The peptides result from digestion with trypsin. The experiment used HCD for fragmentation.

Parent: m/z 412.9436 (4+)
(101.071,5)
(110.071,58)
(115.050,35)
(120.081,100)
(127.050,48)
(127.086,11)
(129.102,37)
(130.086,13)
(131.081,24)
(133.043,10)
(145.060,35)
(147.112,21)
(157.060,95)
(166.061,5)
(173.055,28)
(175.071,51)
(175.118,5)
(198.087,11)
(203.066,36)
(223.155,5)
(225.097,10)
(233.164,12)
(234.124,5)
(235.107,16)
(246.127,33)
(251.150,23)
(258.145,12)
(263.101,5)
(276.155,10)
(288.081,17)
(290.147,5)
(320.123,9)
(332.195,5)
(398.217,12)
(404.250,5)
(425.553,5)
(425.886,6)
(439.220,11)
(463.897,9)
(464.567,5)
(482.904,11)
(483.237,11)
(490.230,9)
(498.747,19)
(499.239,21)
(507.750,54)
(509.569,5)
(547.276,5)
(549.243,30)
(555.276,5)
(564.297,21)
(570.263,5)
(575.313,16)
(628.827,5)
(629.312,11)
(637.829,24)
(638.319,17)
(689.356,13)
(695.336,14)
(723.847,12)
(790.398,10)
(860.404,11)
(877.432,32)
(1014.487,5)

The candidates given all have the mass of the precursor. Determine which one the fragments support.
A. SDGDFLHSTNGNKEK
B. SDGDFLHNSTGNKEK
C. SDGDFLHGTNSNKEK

SDGDFLHSTNGNKEK, labeled A.

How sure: very strong
Fragment annotation:
147.112	y1
276.155	y2
404.250	y3
575.313	y5
689.356	y6
790.398	y7
877.432	y8
439.220	y8²⁺
1014.487	y9
507.750	y9²⁺
564.297	y10²⁺
637.829	y11²⁺
425.553	y11³⁺
695.336	y12²⁺
463.897	y12³⁺
723.847	y13²⁺
482.904	y13³⁺
203.066	b2
129.102	y1-H2O
130.086	y1-NH3
258.145	y2-H2O
860.404	y8-NH3
498.747	y9-H2O²⁺
499.239	y9-NH3²⁺
628.827	y11-H2O²⁺
629.312	y11-NH3²⁺
175.071	a2
145.060	internal-DG-CO
173.055	internal-DG
223.155	internal-LH-CO
225.097	internal-HS
235.107	internal-DF-CO
251.150	internal-LH
263.101	internal-DF
288.081	internal-DGD
320.123	internal-GDF
398.217	internal-FLH
110.071	imm. H
120.081	imm. F
425.886	y11³⁺ M+1
483.237	y13³⁺ M+1